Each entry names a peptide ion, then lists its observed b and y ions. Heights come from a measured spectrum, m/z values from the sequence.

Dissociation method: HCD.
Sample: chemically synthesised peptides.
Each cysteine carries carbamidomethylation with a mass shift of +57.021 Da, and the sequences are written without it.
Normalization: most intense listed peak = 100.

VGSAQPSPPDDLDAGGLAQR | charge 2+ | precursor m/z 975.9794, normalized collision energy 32
[157.097,4] <b2>; [175.119,7] <y1>; [244.129,13] <b3>; [315.166,16] <b4>; [374.215,4] <y3>;
[443.225,18] <b5>; [544.320,3] <y5>; [601.342,10] <y6>; [614.302,2] <y12^2+>; [627.310,6] <b7>;
[662.828,100] <y13^2+>; [672.379,34] <y7>; [706.344,3] <y14^2+>; [754.871,11] <y15^2+>; [787.406,10] <y8>;
[897.935,3] <y18^2+>; [900.490,23] <y9>; [1015.517,17] <y10>; [1130.544,8] <y11>; [1227.596,18] <y12>;
[1324.649,52] <y13>; [1411.681,11] <y14>; [1508.734,66] <y15>

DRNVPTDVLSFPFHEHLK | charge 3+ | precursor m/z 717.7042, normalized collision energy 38
[147.113,8] <y1>; [260.197,6] <y2>; [272.135,1] <b2>; [291.653,2] <b5^2+>; [332.182,1] <y5^2+>;
[397.256,14] <y3>; [399.691,7] <b7^2+>; [405.716,1] <y6^2+>; [449.225,7] <b8^2+>; [454.243,9] <y7^2+>;
[485.247,37] <b4>; [526.298,9] <y4>; [663.357,14] <y5>; [683.347,11] <b6>; [798.374,100] <b7>;
[810.426,7] <y6>; [897.442,30] <b8>; [907.478,29] <y7>; [1010.527,4] <b9>; [1054.547,5] <y8>;
[1097.559,5] <b10>; [1141.579,7] <y9>; [1244.627,1] <b11>; [1254.663,3] <y10>

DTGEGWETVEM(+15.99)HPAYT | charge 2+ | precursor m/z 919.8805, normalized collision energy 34
[120.066,7] <y1>; [217.082,56] <b2>; [274.103,32] <b3>; [283.129,44] <y2>; [403.146,25] <b4>;
[451.219,100] <y4>; [460.167,25] <b5>; [588.278,49] <y5>; [646.247,19] <b6>; [735.313,24] <y6>;
[743.301,29] <b13^2+>; [775.289,20] <b7>; [864.356,33] <y7>; [876.337,4] <b8>; [963.424,23] <y8>;
[1064.472,48] <y9>; [1193.514,40] <y10>; [1379.594,11] <y11>; [1436.615,11] <y12>

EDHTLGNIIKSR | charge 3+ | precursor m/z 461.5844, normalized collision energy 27
[175.119,9] <y1>; [195.627,5] <y3^2+>; [252.169,14] <y4^2+>; [262.151,19] <y2>; [308.711,6] <y5^2+>;
[365.732,4] <y6^2+>; [382.136,11] <b3>; [384.170,4] <b7^2+>; [390.246,100] <y3>; [394.243,19] <y7^2+>;
[450.785,26] <y8^2+>; [483.183,6] <b4>; [501.309,38] <y9^2+>; [503.330,83] <y4>; [569.838,17] <y10^2+>;
[596.267,4] <b5>; [616.414,9] <y5>; [653.289,7] <b6>; [730.457,3] <y6>; [767.332,35] <b7>;
[787.478,11] <y7>; [880.416,16] <b8>; [993.500,1] <b9>

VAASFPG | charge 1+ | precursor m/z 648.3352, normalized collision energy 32
[171.113,31] <b2>; [173.092,100] <y2>; [242.150,23] <b3>; [320.160,31] <y3>; [329.182,23] <b4>;
[476.250,13] <b5>

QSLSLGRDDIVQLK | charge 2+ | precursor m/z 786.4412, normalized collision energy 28
[147.113,48] <y1>; [216.098,18] <b2>; [260.197,100] <y2>; [329.182,16] <b3>; [388.255,55] <y3>;
[416.214,4] <b4>; [486.741,12] <b9^2+>; [487.324,23] <y4>; [543.283,23] <b10^2+>; [592.817,20] <b11^2+>;
[600.408,38] <y5>; [622.354,6] <y11^2+>; [656.846,54] <b12^2+>; [678.896,12] <y12^2+>; [713.388,16] <b13^2+>;
[715.435,16] <y6>; [722.412,9] <y13^2+>; [742.421,3] <b7>; [857.448,14] <b8>; [972.474,59] <b9>;
[1043.584,14] <y9>; [1085.559,36] <b10>; [1156.668,23] <y10>; [1184.627,92] <b11>; [1243.700,19] <y11>;
[1312.686,67] <b12>; [1356.785,6] <y12>; [1425.770,24] <b13>; [1443.817,10] <y13>

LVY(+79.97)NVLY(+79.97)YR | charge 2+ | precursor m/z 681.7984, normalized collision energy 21
[175.119,17] <y1>; [213.160,35] <b2>; [338.182,20] <y2>; [456.189,22] <b3>; [570.232,19] <b4>;
[581.212,52] <y3>; [625.256,18] <y8^2+>; [669.301,50] <b5>; [694.296,100] <y4>; [782.385,19] <b6>;
[793.364,15] <y5>; [907.407,21] <y6>; [1150.437,91] <y7>

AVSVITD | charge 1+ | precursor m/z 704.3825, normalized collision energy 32
[171.113,50] <b2>; [235.092,61] <y2>; [258.145,100] <b3>; [348.177,19] <y3>; [357.213,94] <b4>;
[470.297,22] <b5>; [571.345,8] <b6>

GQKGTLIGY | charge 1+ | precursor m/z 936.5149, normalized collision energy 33
[182.081,4] <y1>; [186.087,28] <b2>; [239.103,4] <y2>; [314.182,13] <b3>; [352.187,7] <y3>;
[371.204,33] <b4>; [465.271,5] <y4>; [472.251,49] <b5>; [585.336,100] <b6>; [698.420,85] <b7>;
[751.435,51] <y7>; [755.441,16] <b8>